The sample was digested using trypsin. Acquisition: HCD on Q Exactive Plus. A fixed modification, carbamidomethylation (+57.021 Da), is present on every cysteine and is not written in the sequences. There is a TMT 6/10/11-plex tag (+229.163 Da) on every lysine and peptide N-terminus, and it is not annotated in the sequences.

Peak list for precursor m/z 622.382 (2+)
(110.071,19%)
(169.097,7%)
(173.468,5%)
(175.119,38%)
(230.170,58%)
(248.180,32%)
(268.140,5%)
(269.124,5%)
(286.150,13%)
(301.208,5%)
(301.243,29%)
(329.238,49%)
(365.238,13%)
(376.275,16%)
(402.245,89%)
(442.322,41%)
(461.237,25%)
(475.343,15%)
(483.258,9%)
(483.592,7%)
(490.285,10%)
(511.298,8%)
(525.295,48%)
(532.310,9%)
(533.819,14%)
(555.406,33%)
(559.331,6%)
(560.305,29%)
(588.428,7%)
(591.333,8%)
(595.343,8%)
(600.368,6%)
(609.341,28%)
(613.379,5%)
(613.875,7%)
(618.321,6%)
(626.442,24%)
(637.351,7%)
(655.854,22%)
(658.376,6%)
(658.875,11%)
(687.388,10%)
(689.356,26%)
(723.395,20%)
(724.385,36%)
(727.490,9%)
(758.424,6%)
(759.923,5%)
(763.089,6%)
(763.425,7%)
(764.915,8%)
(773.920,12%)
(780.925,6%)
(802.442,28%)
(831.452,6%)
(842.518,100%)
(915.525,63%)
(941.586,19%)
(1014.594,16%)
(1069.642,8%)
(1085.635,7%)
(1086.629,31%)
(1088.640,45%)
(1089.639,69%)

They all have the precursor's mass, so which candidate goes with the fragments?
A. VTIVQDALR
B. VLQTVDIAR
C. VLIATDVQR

(C)
Number of matched b and y ions: 4 for A, 6 for B and 14 for C.

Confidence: 99%
Ions assigned: 175.119 = y1; 230.170 = whole tag; 286.150 = y2-NH3; 301.243 = a1; 329.238 = b1; 402.245 = y3; 442.322 = b2; 555.406 = b3; 613.379 = parent-H2O²⁺; 613.875 = parent-H2O²⁺ 13C; 618.321 = y5; 626.442 = b4; 689.356 = y6; 727.490 = b5; 802.442 = y7; 842.518 = b6; 915.525 = y8; 941.586 = b7; 1069.642 = b8